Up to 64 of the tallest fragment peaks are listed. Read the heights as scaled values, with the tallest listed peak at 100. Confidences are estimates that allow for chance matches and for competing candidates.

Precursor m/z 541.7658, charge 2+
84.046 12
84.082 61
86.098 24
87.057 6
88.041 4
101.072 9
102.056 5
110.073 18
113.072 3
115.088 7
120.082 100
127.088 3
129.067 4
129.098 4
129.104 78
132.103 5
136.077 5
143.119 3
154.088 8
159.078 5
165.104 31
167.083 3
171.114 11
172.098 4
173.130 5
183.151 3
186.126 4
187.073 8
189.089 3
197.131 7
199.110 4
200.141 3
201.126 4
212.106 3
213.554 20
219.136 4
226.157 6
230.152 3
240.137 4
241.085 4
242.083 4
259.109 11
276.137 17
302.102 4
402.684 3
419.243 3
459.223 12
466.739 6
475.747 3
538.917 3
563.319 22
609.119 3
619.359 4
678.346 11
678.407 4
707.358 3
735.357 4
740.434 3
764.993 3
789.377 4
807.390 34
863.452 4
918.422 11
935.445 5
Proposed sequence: FQEDSRSTL [0.99]
Chemical formula: C45H71N13O18
Share of listed intensity explained: 42%
Bonds covered: 5 of 8
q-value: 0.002
From protein: Protein PRR14L (PRR14L, Q5THK1)
Protein's organism: Homo sapiens
Peak identities:
mz,ion
84.046,E-H2O immonium
86.098,L/I immonium
88.041,D immonium
101.072,Q immonium
102.056,E immonium
120.082,F immonium
132.103,y1
259.109,b2-NH3
276.137,b2
459.223,y8-H2O²⁺
563.319,y5
678.346,y6
789.377,y7-H2O
807.390,y7
918.422,y8-NH3
935.445,y8

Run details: Origin (species): Homo sapiens. Sample details: strain: HAP1; material: cultured cells; extract: HLA class I immunopeptides (W6/32 immunoprecipitation). Digestion enzyme: none used. MS/MS on Q Exactive HF, fragmentation by HCD.